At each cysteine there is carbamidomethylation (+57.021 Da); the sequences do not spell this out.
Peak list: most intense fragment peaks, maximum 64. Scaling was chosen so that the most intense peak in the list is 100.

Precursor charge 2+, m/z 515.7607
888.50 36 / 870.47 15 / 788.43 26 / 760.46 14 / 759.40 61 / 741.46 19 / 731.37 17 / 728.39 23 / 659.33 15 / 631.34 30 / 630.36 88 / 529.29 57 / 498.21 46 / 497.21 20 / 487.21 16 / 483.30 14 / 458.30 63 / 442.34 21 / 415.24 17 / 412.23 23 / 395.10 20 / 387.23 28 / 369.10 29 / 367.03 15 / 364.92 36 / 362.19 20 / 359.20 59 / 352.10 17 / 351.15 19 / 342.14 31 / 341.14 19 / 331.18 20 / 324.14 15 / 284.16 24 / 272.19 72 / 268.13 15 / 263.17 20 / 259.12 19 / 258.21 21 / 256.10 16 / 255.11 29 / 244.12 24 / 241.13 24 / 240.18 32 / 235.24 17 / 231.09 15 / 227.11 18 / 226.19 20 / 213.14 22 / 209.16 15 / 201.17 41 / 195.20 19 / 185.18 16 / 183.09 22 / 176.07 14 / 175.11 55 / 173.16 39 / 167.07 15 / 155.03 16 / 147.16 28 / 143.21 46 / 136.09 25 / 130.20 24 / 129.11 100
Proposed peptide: AAEETAVSPR, 99%
PTMs: none | Chemical formula: C42H71N13O17 | Calculated monoisotopic mass: 1029.5091 Da | Precursor mass error: -2.2 ppm | Protein match: Protein PAXX (PAXX, Q9BUH6) | Species: Homo sapiens | Observed mass: 1029.507 Da | Stretches of unproven order: S8-P9
Marked peaks:
- b2, 143.21
- y1, 175.11
- a3, 244.12
- y2-17 or b3-17, 255.11
- y2 or b3, 272.19
- y3, 359.20
- y4, 458.30
- y5, 529.29
- y6, 630.36
- y6+i, 631.34
- y7, 759.40
- y7+i, 760.46
- y8-18, 870.47
- y8, 888.50

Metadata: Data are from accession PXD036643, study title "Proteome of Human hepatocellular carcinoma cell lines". The sample is from Homo sapiens. Recorded for this sample: run type: fraction series; strain: HCCLM3; material: cultured cells; health: hepatocellular carcinoma; medium: DMEM with 10% fetal bovine serum; extract: whole-cell lysate tryptic peptides, high-pH reversed-phase fractionated; fraction: 1. Digested with trypsin. The mass spectrometer used was Q Exactive HF, with HCD as the fragmentation method. MS2 resolution: low (0.5 m/z tolerance).